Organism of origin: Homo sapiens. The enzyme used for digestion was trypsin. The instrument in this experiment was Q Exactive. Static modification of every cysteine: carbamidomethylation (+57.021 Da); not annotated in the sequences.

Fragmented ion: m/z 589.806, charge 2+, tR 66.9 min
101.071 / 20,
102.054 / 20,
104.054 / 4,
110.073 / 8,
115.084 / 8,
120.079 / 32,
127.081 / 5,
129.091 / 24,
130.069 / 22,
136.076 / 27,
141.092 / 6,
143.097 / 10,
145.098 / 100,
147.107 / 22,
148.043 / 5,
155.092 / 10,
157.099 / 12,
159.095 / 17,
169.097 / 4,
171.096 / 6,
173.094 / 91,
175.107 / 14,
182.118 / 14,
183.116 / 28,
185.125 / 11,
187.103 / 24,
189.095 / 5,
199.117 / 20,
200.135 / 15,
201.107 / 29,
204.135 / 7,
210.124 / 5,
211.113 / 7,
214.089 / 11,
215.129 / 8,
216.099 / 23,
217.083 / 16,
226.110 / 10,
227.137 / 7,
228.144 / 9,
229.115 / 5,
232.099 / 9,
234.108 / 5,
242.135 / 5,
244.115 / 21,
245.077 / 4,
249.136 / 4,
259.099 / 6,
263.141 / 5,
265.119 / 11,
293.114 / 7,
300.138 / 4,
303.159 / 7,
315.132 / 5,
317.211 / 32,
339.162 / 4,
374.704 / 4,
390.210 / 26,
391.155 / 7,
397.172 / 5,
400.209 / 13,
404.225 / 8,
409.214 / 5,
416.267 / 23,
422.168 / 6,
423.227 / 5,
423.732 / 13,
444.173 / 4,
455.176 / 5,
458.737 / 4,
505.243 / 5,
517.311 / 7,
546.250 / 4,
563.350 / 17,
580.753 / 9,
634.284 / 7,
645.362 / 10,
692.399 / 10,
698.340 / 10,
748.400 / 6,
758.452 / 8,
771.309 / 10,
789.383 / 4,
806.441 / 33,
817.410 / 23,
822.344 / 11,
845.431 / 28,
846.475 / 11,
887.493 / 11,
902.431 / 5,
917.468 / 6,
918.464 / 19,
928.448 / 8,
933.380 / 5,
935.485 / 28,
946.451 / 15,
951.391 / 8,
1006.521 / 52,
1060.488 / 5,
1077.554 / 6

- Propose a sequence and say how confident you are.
  * TAAENEFVGLK (0.99)

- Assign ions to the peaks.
  563.350: y5 | 692.399: y6 | 806.441: y7 | 935.485: y8 | 1006.521: y9 | 1077.554: y10 | 173.094: b2 | 917.468: y8-H2O | 918.464: y8-NH3 | 145.098: a2 | 315.132: internal-AEN | 444.173: internal-AENE | 102.054: immonium E | 120.079: immonium F

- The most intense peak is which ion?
  m/z 145.098 is a2: the first 2 residues (TA), charge 1+, minus CO.

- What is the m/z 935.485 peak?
  Assignment for m/z 935.485: y8, i.e. the last 8 residues (ENEFVGLK), charge 1+.

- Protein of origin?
  Keratin, type II cytoskeletal 2 oral (KRT76, Q01546), residues 281 to 291.

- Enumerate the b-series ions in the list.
  b2.